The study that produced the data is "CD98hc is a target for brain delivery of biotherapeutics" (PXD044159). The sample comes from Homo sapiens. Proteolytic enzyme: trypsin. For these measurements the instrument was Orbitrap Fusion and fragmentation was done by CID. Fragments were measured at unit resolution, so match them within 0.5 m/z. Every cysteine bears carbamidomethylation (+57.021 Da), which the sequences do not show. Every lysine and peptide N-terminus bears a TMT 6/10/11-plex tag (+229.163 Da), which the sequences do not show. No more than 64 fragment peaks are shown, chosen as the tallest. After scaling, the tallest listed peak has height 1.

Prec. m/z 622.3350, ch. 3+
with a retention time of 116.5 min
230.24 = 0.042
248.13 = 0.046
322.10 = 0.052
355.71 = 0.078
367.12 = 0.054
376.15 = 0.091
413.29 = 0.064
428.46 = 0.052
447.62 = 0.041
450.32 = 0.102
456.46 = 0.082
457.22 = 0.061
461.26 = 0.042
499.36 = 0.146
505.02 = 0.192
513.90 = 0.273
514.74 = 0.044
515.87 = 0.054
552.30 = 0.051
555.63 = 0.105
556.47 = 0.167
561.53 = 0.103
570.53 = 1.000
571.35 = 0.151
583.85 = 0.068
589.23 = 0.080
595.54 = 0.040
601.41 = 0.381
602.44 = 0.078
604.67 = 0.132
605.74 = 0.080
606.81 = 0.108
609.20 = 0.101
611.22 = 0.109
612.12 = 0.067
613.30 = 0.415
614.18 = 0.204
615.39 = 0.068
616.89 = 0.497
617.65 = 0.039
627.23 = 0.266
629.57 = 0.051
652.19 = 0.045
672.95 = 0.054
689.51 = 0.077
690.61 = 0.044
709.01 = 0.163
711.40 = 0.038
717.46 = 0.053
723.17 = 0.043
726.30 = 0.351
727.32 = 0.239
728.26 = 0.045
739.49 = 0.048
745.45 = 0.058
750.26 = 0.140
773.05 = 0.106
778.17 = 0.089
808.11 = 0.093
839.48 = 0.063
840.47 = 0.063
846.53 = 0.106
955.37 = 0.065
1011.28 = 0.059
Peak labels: 570.53 b8^2, 613.30 y4, 726.30 y5, 513.90 b7^2, 627.23 b9^2, 614.18 y4 13C, 750.26 y12^2, 611.22 b3, 561.53 b8-H2O^2, 450.32 y3, 839.48 y6, 367.12 b1, 322.10 y2
Proposed peptide: HPFVDSNLLYQFR
How sure: high, 99%
Modifications: only the fixed ones
Precursor error: -0.2 ppm
Share of listed intensity explained: 40%
Bonds covered: 7 of 12
From protein: DEP domain-containing mTOR-interacting protein (DEPTOR, Q8TB45)
Residues: 206-218
Species: Homo sapiens
Measured neutral mass: 1863.983 Da
Order not shown by the fragments: P2-F3, V4-N7, F12-R13